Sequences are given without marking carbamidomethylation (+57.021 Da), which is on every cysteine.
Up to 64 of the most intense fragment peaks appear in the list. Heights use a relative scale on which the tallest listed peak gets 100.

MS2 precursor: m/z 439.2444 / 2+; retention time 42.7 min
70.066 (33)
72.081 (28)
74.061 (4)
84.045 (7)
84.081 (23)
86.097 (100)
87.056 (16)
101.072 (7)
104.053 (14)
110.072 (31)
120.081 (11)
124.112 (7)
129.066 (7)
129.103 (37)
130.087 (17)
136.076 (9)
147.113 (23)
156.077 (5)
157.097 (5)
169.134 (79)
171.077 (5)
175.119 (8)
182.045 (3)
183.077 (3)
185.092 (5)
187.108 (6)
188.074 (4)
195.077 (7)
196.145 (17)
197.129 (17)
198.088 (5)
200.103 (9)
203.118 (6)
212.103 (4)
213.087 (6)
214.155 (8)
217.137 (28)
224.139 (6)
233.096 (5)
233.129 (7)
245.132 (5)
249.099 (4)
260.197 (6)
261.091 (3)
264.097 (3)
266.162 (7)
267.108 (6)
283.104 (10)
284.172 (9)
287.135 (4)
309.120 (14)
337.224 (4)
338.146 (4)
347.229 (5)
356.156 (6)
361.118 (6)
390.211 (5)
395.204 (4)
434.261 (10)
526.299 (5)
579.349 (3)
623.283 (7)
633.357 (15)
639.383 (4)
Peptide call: LMAQSSIK (fair, 75%); else another sequence or form (speculative, 25%)
Identified fragments: y1 = 147.113 | y2 = 260.197 | y3 = 347.229 | y4 = 434.261 | y6 = 633.357 | b2 = 245.132 | y1-H2O = 129.103 | y1-NH3 = 130.087 | a2 = 217.137 | internal AQS = 287.135 | immonium Q-NH3 = 84.045 | immonium K-NH3 = 84.081 | immonium L/I = 86.097 | immonium Q = 101.072 | immonium M = 104.053

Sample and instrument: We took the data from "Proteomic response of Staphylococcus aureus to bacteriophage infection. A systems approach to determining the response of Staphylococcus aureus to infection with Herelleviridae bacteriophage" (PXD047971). Source species: Staphylococcus aureus. The enzyme used for digestion was trypsin. The mass spectrometer used for acquisition was Q Exactive HF.